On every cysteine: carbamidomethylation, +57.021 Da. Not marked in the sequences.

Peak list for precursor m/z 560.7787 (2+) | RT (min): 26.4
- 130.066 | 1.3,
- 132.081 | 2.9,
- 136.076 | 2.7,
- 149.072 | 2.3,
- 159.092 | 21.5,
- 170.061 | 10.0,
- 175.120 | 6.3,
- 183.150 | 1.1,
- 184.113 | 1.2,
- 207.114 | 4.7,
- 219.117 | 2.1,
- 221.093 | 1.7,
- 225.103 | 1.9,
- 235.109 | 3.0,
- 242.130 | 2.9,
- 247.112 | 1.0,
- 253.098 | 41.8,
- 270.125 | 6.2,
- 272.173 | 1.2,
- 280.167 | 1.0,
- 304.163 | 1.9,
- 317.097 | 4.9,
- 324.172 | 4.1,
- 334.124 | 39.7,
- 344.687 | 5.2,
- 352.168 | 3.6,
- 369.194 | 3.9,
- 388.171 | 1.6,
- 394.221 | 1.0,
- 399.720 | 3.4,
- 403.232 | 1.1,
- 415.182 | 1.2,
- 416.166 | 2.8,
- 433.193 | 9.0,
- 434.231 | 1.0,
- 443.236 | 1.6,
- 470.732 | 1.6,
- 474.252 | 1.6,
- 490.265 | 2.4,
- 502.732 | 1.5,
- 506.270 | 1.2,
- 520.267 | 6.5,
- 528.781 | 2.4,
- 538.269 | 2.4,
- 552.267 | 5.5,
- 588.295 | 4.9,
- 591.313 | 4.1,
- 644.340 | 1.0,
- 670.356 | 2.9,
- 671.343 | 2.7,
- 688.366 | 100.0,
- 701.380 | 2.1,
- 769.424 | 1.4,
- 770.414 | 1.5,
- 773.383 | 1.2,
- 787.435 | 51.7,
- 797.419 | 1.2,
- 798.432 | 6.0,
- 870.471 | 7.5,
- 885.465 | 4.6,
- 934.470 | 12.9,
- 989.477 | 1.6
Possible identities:
1. WM(+15.99)VPTSVER, probability 99%
Modifications: oxidation on M2; Molecular formula: C49H77N13O15S; Monoisotopic mass: 1119.5383 Da; Precursor mass error: +4.1 ppm; Share of listed intensity explained: 68%; Bond coverage: 8 of 8; Source protein: Histone-lysine N-methyltransferase SETD5 (SETD5, Q9C0A6); Species: Homo sapiens; Precursor neutral mass: 1119.543 Da; Residues the ladder does not order: none
Marked peaks: 175.120 is y1, 304.163 is y2, 403.232 is y3, 490.265 is y4, 591.313 is y5, 688.366 is y6, 344.687 is y6^2+, 787.435 is y7, 394.221 is y7^2+, 934.470 is y8, 334.124 is b2, 433.193 is b3, 670.356 is y6-H2O, 671.343 is y6-NH3, 769.424 is y7-H2O, 770.414 is y7-NH3, 870.471 is y8-CH4SO, 270.125 is b2-CH4SO, 369.194 is b3-CH4SO, 415.182 is b3-H2O, 528.781 is parent-CH4SO^2+, 552.267 is parent-NH3^2+, 219.117 is int. M(+15.99)V-CO, 247.112 is int. M(+15.99)V, 159.092 is immonium W

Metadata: In terms of species, the sample is from Homo sapiens. Experimental condition: strain: HEK293T; material: cells, anti-FLAG immunoprecipitate (SETD5 gel band); genotype: Flag-SETD5 and OGT overexpression; treatment: Thiamet-G (OGA inhibitor); extract: anti-FLAG immunoprecipitation, in-gel tryptic digest. The proteins had been digested by trypsin. Instrument: Orbitrap Fusion Lumos (fragmentation by HCD).